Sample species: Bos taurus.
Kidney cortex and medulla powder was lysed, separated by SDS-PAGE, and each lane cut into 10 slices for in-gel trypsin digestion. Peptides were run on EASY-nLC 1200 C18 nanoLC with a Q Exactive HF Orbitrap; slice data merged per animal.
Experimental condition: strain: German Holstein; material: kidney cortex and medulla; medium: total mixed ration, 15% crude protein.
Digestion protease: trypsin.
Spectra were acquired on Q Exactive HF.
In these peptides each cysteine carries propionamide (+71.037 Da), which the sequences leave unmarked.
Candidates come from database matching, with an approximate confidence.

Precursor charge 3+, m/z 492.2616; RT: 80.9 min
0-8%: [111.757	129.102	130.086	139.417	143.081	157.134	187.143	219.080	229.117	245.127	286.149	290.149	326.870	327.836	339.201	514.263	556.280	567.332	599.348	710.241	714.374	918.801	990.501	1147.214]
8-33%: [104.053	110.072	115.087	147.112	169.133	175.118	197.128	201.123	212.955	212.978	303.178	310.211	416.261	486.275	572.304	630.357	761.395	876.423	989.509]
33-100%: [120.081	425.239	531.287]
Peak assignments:
y1	175.118
y2	303.178
y3	416.261
y4	531.287
y5	630.357
y6	761.395
y7	876.423
y8	989.509
b2	143.081
b3	290.149
b5	486.275
b6	599.348
b7	714.374
y2-NH3	286.149
y4-NH3	514.263
a2	115.087
int PV-CO	169.133
int PV	197.128
int LD-CO	201.123
int LD	229.117
int FP	245.127
int PVL	310.211
int PVLD	425.239
int PVLDM	556.280
imm(M)	104.053
imm(F)	120.081
Top candidate: AAFPVLDMVDLQR (almost certain, 99%)
PTMs: none
Theoretical neutral mass: 1473.7650 Da
Matched intensity: 80%
Bonds covered: 10 of 12
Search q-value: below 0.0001
Order not shown by the fragments: P4-V5